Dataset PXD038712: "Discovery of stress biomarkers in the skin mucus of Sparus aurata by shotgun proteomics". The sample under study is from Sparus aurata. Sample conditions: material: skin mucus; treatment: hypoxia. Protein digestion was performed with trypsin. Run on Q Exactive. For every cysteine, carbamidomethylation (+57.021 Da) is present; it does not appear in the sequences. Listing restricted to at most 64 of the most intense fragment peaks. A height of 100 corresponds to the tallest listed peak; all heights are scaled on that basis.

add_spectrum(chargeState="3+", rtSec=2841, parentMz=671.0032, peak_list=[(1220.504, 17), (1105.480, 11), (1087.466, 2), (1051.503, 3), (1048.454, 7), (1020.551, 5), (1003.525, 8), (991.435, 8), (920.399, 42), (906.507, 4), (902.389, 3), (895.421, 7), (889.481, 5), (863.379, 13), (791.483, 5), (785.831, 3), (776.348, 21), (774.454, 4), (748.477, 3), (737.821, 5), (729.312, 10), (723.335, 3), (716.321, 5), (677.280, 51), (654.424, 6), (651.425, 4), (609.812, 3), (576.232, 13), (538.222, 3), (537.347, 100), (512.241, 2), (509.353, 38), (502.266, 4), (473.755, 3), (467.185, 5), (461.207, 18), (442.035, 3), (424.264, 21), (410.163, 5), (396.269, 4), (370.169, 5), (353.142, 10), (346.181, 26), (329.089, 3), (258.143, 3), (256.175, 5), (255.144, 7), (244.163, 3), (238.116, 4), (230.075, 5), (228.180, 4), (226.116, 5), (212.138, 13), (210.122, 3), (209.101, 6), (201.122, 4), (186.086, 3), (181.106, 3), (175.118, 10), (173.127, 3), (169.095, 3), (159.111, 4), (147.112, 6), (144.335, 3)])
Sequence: RVPAIPR(+0.98)DGGAGSVTDDGNR (prob. 90%)
PTMs: citrullination on R7 | Calculated mass: 2009.9879 Da | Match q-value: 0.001 | Protein match: UDP-N-acetylhexosamine pyrophosphorylase (UAP1, A0A671W0J6) | Location: 452-471 | Residues whose order the peaks leave open: R1-V2, P3-A4, P6-R7, G18-N19
Peak assignments: 169.10 is internal-PA, 173.13 is internal-VT-CO, 175.12 is y1, 186.09 is internal-GGA, 201.12 is internal-VT, 228.18 is a2, 230.08 is internal-DGG, 255.14 is internal-PR(+0.98), 256.18 is b2, 346.18 is y3, 370.17 is internal-PR(+0.98)D, 396.27 is a4, 424.26 is b4, 461.21 is y4, 473.76 is b9-NH3^2, 502.27 is b10-NH3^2, 509.35 is a5, 537.35 is b5, 576.23 is y5, 609.81 is b13-NH3^2, 677.28 is y6, 729.31 is y15-NH3^2, 737.82 is y15^2, 774.45 is b7-NH3, 776.35 is y7, 791.48 is b7, 863.38 is y8, 889.48 is b8-NH3, 902.39 is y9-H2O, 906.51 is b8, 920.40 is y9, 991.44 is y10, 1003.53 is b10-NH3, 1020.55 is b10, 1048.45 is y11, 1087.47 is y12-H2O, 1105.48 is y12, 1220.50 is y13